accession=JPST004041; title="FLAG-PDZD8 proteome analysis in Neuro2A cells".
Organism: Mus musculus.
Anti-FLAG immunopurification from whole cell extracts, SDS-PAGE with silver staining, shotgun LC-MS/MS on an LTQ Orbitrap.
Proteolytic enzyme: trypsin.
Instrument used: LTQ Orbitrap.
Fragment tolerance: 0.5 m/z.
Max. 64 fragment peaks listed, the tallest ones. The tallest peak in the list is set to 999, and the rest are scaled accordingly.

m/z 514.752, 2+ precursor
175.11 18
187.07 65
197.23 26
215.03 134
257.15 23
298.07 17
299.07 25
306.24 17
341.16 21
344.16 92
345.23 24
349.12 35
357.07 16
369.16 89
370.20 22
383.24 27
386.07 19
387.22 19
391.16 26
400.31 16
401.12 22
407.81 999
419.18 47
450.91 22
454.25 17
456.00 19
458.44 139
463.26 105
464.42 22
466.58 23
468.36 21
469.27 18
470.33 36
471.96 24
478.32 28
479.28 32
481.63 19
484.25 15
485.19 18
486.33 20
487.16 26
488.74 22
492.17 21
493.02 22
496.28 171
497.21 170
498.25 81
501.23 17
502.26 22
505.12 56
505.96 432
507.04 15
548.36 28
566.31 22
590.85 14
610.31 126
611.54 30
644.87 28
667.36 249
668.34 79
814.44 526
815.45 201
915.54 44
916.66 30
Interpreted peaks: 187.07: a2+ | 197.23: b2-H2O+ | 215.03: b2+ | 344.16: b3-H2O+ | 349.12: y2+ | 401.12: b4-H2O+ | 407.81: y6++ | 419.18: b4+ | 458.44: y7++ | 463.26: y3+ | 464.42: y3+ isotope | 505.96: prec-H2O++ | 548.36: b5-H2O+ | 566.31: b5+ | 610.31: y4+ | 667.36: y5+ | 668.34: y5+ isotope | 814.44: y6+ | 815.45: y6+ isotope | 915.54: y7+ | 916.66: y7+ isotope
Leading candidate: ITFGFNC[Propionamide]R (90%)
PTMs: propionamide on C7 | Calculated monoisotopic mass: 1027.4909 Da | Share of listed intensity explained: 71% | Taxon: Mus musculus | Residues the ladder does not order: C7-R8